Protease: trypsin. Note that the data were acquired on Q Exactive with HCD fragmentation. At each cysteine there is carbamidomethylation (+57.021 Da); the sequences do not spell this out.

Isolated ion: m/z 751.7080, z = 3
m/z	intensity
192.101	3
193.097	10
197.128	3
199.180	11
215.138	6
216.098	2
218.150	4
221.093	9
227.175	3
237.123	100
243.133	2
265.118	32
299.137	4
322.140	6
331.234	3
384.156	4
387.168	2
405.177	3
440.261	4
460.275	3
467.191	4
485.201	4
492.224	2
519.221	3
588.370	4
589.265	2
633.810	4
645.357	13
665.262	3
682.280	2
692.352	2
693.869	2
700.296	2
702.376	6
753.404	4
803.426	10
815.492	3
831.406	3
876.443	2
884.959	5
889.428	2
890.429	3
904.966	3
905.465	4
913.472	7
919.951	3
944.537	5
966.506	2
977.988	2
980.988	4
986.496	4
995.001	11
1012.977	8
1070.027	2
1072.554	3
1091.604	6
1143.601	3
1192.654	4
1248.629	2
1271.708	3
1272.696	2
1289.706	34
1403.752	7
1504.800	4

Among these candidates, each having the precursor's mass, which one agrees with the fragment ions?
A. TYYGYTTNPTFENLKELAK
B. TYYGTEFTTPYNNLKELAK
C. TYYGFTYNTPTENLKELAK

Select A (TYYGYTTNPTFENLKELAK).

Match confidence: 0.99
Assignments: 237.123 -> a2+ | 1289.706 -> y11+ | 265.118 -> b2+ | 645.357 -> y11++ | 995.001 -> y17++ | 803.426 -> y14++ | 193.097 -> internal YG-CO | 221.093 -> internal YG | 913.472 -> y16++ | 1403.752 -> y12+ | 1091.604 -> y9+ | 702.376 -> y12++ | 322.140 -> internal GYT | 215.138 -> internal EL-CO | 944.537 -> y8+ | 884.959 -> y15++ | 218.150 -> y2+ | 1504.800 -> y13+ | 986.496 -> y17-NH3++ | 588.370 -> y5+ | 1192.654 -> y10+ | 467.191 -> b4-H2O+ | 485.201 -> b4+ | 384.156 -> internal YYG | 331.234 -> y3+ | 815.492 -> y7+ | 460.275 -> y4+ | 1271.708 -> y11-H2O+ | 693.869 -> y12-NH3++ | 216.098 -> internal TN | 243.133 -> internal EL | 876.443 -> y15-NH3++